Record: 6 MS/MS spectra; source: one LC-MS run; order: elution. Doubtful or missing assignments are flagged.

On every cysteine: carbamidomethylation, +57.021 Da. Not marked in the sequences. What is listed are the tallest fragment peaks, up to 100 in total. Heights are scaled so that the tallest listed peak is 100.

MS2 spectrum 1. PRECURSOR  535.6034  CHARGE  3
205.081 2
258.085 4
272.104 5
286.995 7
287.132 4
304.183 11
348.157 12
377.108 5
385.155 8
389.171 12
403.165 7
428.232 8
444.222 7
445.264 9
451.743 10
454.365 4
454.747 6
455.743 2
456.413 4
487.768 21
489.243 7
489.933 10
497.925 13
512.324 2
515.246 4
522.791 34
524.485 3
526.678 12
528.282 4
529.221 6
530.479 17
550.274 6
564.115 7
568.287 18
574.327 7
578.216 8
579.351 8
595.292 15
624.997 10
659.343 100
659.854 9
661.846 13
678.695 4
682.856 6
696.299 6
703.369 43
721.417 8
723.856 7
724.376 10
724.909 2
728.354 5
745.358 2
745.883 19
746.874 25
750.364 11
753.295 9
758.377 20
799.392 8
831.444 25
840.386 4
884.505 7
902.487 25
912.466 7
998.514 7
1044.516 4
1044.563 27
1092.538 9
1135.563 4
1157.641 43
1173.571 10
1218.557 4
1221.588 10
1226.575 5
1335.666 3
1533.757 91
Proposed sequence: ASECLAAAKEEGAAVK
Posterior probability: 0.99
Monoisotopic mass: 1603.7876 Da; Stretches of unproven order: E11-K16
Peak identities: int. SEC at 377.108, int. ECL-H2O at 385.155, int. ECL at 403.165, y9^2 at 451.743, y11^2 at 522.791, y6 at 574.327, y13^2 at 659.343, y7 at 703.369, y14^2 at 723.856, y15-H2O^2 at 758.377, y8 at 831.444, y9 at 902.487, y11 at 1044.563, y12 at 1157.641, y15 at 1533.757

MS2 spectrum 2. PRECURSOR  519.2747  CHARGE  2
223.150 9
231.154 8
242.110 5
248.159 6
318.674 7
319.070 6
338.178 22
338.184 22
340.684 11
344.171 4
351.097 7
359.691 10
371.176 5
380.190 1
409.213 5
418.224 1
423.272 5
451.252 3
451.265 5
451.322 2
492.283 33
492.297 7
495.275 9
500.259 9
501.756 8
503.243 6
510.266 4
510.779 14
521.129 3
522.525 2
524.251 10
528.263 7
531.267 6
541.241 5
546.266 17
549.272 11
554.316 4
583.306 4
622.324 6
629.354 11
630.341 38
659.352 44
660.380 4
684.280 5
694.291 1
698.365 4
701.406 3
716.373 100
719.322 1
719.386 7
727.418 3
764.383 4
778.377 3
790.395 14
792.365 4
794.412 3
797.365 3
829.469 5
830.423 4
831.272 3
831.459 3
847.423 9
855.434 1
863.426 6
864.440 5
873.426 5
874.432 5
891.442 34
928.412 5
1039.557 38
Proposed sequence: (pyro)-EPISHIMTK
Posterior probability: 0.70
Peak identities: y2 at 248.159, int. ISH at 338.184, b4 at 409.213, int. ISHI at 451.265, y4 at 492.283, precursor-H2O^2 at 510.266, b5-H2O at 528.263, b5 at 546.266, y5 at 629.354, b6 at 659.352, y6-H2O at 698.365, y6 at 716.373, b7 at 790.395, y7 at 829.469, b8-H2O at 873.426, b8-H2O iso1 at 874.432, b8 at 891.442

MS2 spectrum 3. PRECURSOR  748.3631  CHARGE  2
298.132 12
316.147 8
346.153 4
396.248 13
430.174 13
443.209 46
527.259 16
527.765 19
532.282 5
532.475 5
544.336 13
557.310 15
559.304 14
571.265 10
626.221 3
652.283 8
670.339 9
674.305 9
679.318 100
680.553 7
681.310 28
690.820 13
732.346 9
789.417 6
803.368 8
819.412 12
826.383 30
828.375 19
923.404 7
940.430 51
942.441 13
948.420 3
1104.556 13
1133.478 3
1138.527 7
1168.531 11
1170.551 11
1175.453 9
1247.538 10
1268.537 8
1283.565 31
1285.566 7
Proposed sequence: VIDDINFGSSSWR
Posterior probability: 0.99
Monoisotopic mass: 1494.7103 Da; Stretches of unproven order: V1-I2, G8-R13
Peak identities: b4 at 443.209, y9^2 at 527.259, y9^2 iso1 at 527.765, b6 at 670.339, y6 at 679.318, y7 at 826.383, y8-NH3 at 923.404, y8 at 940.430, y10 at 1168.531, y11 at 1283.565

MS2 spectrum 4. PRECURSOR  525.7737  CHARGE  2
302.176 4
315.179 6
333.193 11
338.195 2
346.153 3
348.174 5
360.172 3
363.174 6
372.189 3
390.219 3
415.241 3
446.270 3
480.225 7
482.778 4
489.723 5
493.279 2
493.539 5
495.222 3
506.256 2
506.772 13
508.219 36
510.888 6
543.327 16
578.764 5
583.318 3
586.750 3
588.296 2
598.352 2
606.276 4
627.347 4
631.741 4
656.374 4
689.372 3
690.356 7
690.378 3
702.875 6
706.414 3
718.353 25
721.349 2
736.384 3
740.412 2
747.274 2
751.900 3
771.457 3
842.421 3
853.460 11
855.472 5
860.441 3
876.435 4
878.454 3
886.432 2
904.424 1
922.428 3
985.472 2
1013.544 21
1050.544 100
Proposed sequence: QS(-h2o)FYPLWK
Posterior probability: 0.90
Monoisotopic mass: 1049.5335 Da; Stretches of unproven order: Q1-S2, F3-Y4
Peak identities: y2-H2O at 315.179, y2 at 333.193, y3 at 446.270, a4 at 480.225, b4 at 508.219, y4 at 543.327, y5-NH3 at 689.372, a6 at 690.356, b6 at 718.353, y6 at 853.460, a7 at 876.435, b7-H2O at 886.432, b7 at 904.424

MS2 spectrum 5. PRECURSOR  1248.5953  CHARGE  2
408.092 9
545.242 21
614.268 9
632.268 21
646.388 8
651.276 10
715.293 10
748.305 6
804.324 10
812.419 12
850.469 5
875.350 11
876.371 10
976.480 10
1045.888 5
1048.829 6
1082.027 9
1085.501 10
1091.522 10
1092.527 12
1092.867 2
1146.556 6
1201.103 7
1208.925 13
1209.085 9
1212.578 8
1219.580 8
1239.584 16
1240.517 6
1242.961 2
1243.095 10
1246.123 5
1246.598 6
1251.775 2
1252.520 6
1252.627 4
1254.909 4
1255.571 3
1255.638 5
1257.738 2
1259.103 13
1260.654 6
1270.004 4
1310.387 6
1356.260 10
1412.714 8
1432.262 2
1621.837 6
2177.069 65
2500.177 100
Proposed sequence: GFDPGASN(deam)GAPIGGGIDYGFYPIPR
Posterior probability: 0.85
Monoisotopic mass: 2495.1757 Da; Stretches of unproven order: G1-F2, P4-A6, N8-G9, P11-I12, G13-R25
Peak identities: b6 at 545.242, b7-H2O at 614.268, b7 at 632.268, b9 at 804.324, b10 at 875.350, y19^2 at 976.480, b12 at 1085.501, y23^2 at 1146.556, precursor-H2O^2 at 1239.584, y15 at 1621.837, y22 at 2177.069

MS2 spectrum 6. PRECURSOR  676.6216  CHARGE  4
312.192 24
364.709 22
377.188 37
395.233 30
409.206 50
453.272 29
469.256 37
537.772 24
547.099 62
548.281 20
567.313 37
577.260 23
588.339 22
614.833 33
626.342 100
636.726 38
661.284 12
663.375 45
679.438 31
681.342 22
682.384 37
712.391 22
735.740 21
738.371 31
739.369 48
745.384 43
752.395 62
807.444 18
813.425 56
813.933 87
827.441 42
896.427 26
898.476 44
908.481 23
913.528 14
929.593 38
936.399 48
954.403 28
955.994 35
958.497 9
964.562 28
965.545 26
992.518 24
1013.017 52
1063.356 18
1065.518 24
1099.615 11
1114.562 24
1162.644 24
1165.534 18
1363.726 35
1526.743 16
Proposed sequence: IIPEIINN(deam)GLFDILVMGTHGHTGLK
Posterior probability: 0.85
Monoisotopic mass: 2702.4466 Da; Stretches of unproven order: I1-E4, F11-D12, I13-K25
Peak identities: b4 at 453.272, b6 at 679.438, y13^2 at 682.384, y15^2 at 813.425, y15^2 iso1 at 813.933, y17^2 at 898.476, y18^2 at 955.994, b9 at 965.545, y19^2 at 1013.017

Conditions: The sample under study is from Flavobacterium johnsoniae. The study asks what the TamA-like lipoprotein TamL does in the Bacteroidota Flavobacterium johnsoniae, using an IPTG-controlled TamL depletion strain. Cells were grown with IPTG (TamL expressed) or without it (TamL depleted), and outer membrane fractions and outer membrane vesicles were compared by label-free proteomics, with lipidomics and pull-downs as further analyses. Sample conditions: medium: CYE medium. Protease: trypsin. Analysis was carried out on timsTOF Pro.